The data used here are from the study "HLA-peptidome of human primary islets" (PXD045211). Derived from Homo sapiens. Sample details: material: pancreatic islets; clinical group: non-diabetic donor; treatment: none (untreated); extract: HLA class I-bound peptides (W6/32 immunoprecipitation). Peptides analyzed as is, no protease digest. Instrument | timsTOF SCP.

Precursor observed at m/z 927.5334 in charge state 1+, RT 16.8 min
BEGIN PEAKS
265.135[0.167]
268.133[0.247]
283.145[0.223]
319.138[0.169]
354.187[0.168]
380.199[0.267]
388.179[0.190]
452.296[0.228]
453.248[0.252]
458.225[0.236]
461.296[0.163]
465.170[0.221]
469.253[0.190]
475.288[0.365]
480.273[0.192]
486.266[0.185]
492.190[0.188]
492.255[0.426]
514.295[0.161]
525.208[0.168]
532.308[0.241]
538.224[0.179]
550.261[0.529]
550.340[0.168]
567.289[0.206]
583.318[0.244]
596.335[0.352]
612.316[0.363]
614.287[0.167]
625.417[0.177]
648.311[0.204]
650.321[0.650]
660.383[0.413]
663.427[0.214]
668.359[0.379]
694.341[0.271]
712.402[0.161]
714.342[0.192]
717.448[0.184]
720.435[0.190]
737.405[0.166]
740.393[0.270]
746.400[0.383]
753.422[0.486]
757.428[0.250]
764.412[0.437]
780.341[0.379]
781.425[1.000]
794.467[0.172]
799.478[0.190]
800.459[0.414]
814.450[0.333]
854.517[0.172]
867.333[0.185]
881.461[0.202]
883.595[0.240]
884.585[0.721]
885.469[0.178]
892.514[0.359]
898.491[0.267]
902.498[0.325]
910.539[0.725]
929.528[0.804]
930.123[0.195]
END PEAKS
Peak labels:
int(GPQ)	283.145
b5	453.248
y4	475.288
y5-H2O	514.295
y5	532.308
b6-NH3	550.261
b6	567.289
b7-H2O	650.321
y6	660.383
b7	668.359
y7-NH3	740.393
a8	753.422
y7	757.428
b8-NH3	764.412
b8	781.425
y8	814.450
Rank 1: LGPQGNTIK
Confidence in the match: confident
Close rivals: -
Modified residues: none | Molecular formula: C40H70N12O13 | Calculated mass: 926.5185 Da | Error: +8.2 ppm | Explained intensity: 33% | Cleavages seen: 8 of 8 | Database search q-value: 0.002 | From protein: KH domain-containing, RNA-binding, signal transduction-associated protein 1 (KHDRBS1, Q07666) | Location: 177-185 | Taxon: Homo sapiens | Neutral mass: 926.526 Da | Residues whose order the peaks leave open: none